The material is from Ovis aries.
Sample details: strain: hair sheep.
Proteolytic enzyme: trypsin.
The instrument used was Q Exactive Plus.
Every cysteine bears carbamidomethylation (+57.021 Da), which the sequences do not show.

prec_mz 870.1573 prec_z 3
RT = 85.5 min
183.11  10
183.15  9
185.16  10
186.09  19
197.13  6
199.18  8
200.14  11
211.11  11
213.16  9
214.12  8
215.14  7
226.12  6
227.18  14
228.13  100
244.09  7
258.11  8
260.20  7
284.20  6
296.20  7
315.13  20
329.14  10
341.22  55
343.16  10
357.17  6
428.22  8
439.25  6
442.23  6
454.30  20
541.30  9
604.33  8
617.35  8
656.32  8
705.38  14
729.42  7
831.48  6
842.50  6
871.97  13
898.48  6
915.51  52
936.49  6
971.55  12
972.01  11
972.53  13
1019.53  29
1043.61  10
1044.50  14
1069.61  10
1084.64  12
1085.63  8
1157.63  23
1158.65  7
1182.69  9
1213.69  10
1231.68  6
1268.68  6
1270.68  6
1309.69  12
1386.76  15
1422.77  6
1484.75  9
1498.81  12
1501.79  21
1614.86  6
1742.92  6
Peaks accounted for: 260.20 [y2] | 604.33 [y5] | 705.38 [y6] | 915.51 [y8] | 1043.61 [y9] | 1386.76 [y12] | 1501.79 [y13] | 1614.86 [y14] | 1742.92 [y16] | 871.97 [y16++] | 936.49 [y17++] | 972.01 [y18++] | 228.13 [b2] | 341.22 [b3] | 454.30 [b4] | 1231.68 [b23++] | 898.48 [y8-NH3] | 1268.68 [y11-NH3] | 1484.75 [y13-NH3] | 211.11 [b2-NH3] | 200.14 [a2] | 185.16 [internal IV-CO] | 197.13 [internal IT-H2O] | 199.18 [internal II-CO] | 213.16 [internal IV] | 215.14 [internal IT] | 227.18 [internal II] | 258.11 [internal EQ] | 284.20 [internal IVA] | 329.14 [internal AEGA] | 357.17 [internal VAEG] | 656.32 [internal PITSEQ]
Peptide: LNIIIVAEGAIDTQNKPITSEQIK (prob. 99%)
Mods: none
Chemical formula: C115H198N30O38
Matched intensity: 59%
Cleavages seen: 15 of 23
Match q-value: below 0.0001
Observed mass: 2607.450 Da
Probable co-eluting peptide: NAEISDYLTIEELVK, 2+, precursor 868.95. Ions: 186.09 [b2] | 315.13 [b3] | 428.22 [b4] | 617.35 [y5] | 831.48 [y7] | 1309.69 [y11] | 1422.77 [y12]